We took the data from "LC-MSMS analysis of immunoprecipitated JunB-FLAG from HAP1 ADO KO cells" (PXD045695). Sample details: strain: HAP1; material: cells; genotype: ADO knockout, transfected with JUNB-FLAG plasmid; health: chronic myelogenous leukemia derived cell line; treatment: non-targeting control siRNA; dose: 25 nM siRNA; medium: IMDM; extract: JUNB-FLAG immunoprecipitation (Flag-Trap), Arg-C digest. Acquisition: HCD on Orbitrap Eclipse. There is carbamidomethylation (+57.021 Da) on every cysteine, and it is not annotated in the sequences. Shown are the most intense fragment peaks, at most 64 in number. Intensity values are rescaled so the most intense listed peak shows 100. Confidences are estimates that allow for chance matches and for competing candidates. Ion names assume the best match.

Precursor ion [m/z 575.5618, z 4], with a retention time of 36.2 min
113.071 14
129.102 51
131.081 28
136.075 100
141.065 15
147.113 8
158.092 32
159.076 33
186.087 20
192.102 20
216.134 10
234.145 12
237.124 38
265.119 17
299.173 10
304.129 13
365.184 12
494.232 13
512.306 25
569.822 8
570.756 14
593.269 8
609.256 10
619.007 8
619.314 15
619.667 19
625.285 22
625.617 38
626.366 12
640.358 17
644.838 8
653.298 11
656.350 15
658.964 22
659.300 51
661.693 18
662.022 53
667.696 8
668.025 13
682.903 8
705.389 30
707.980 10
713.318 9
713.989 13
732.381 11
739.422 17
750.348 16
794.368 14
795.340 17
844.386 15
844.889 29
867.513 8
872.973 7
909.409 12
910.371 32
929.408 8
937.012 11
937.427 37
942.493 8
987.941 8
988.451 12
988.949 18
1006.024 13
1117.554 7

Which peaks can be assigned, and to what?
a2+ (158.092); y18+++ (705.389); y9++ (512.306); b2+ (186.087); y5+ (640.358); y6+ (739.422); y17+++ M+1 (668.025); y11++ (626.366); y16++ (937.012); b3+ (299.173); y17+++ (667.696); y12++ (682.903); y7+ (867.513); y10++ (569.822); y15++ (872.973)

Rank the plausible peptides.
NALQQENHIIDGVKVQVHTR
Probability correct: 99%

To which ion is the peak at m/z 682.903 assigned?
m/z 682.903 corresponds to y12++, i.e. the last 12 residues (IIDGVKVQVHTR), charge 2+.